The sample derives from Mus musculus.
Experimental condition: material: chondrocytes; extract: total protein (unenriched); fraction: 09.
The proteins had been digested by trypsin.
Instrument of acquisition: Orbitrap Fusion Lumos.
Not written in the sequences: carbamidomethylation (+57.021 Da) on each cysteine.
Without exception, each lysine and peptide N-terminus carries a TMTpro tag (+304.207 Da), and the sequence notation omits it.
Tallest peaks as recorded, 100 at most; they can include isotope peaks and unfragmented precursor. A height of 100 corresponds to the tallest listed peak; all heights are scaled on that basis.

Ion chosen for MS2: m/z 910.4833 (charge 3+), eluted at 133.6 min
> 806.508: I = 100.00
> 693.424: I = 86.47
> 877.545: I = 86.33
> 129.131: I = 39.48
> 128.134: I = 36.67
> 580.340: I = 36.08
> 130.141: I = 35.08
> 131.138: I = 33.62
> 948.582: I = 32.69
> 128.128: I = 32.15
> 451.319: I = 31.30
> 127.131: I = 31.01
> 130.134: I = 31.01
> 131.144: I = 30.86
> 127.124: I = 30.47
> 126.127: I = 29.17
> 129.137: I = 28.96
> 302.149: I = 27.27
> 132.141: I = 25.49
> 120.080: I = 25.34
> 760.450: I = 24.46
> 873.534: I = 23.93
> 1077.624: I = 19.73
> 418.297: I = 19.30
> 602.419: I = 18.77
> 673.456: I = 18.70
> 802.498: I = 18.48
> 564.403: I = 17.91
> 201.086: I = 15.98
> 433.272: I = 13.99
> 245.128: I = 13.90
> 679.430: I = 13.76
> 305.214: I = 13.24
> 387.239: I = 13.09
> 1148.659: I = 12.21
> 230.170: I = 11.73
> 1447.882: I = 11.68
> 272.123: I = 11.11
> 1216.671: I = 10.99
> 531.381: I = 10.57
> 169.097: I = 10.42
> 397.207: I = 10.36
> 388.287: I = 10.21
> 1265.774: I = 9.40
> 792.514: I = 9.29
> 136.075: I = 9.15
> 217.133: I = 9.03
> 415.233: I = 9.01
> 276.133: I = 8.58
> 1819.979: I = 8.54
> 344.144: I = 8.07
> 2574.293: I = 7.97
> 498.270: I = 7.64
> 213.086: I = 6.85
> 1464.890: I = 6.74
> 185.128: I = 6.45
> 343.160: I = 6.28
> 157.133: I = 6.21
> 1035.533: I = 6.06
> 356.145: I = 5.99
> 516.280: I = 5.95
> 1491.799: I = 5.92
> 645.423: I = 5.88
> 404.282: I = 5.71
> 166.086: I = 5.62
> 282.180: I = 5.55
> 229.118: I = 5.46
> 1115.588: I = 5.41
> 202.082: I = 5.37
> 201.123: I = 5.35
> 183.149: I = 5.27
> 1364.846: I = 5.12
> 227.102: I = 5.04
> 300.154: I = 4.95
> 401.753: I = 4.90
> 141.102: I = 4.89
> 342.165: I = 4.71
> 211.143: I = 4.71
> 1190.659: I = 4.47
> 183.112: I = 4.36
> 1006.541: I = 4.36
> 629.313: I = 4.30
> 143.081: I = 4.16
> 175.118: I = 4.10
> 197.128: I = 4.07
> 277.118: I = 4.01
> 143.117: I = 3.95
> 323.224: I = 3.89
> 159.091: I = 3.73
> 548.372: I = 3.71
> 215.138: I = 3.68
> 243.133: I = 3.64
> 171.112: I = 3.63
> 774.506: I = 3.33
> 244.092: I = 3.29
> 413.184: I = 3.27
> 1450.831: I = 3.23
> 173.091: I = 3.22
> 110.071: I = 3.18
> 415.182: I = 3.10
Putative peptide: QFLLAAEAIDDIPFGITSNSGVF 0.90
Modifications: only the fixed ones
Elemental formula: C120[13C]7H194N26[15N]2O38
Monoisotopic mass: 2728.4284 Da
Mass error: -0.1 ppm
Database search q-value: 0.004
Taxon: Mus musculus
Measured neutral mass: 2728.428 Da
Termini: one end was not made by the enzyme
Interpreted peaks:
b4: 806.508
b3: 693.424
b5: 877.545
reporter ion: 129.131
reporter ion: 128.134
b2: 580.340
reporter ion: 130.141
reporter ion: 131.138
b6: 948.582
reporter ion: 128.128
reporter ion: 127.131
reporter ion: 130.134
reporter ion: 131.144
reporter ion: 127.124
reporter ion: 126.127
reporter ion: 129.137
internal-PFG: 302.149
reporter ion: 132.141
immonium F: 120.080
b7: 1077.624
b1: 433.272
intact tag: 305.214
b8: 1148.659
internal-AAE: 272.123
internal-IPFG: 415.233
internal-IDD: 344.144
internal-AAEA: 343.160
internal-PFGIT: 516.280
b11: 1491.799
y1: 166.086
internal-AID: 300.154
internal-AIDD: 415.182